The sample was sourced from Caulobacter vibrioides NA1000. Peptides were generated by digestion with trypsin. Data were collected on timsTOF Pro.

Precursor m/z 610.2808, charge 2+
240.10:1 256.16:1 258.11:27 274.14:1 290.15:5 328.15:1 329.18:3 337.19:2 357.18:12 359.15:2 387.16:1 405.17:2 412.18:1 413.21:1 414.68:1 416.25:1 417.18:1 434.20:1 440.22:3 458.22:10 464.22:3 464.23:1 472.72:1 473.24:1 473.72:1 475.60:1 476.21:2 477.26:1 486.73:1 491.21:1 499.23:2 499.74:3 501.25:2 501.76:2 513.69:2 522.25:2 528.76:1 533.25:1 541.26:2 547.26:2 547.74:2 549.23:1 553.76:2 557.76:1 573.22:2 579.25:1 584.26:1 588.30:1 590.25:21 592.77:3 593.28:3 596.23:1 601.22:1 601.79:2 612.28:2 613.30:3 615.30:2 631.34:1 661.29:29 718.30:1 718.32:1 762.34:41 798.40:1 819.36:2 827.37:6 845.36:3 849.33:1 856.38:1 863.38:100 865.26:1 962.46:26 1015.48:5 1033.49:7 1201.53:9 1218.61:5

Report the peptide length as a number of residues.
Length: 12 residues.

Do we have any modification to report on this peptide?
None to report.

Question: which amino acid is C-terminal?
Arginine [R].

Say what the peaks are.
240.10 = b3-H2O; 258.11 = b3; 274.14 = TTA internal; 290.15 = y2; 329.18 = a4; 357.18 = b4; 387.16 = y3-H2O; 405.17 = y3; 440.22 = b5-H2O; 458.22 = b5; 472.72 = y9-H2O++; 476.21 = y4; 541.26 = b6-H2O; 573.22 = y5-NH3; 590.25 = y5; 661.29 = y6; 762.34 = y7; 845.36 = y8-H2O; 863.38 = y8; 962.46 = y9; 1015.48 = y10-H2O; 1033.49 = y10

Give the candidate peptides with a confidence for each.
DAAVTTANADDR
Confidence: 99%
Runners-up: none close

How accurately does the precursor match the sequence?
Referenced to the computed m/z of 610.2811, the error is -0.5 ppm.

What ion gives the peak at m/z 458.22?
For m/z 458.22, the assignment is b5: the first 5 residues (DAAVT), charge 1+.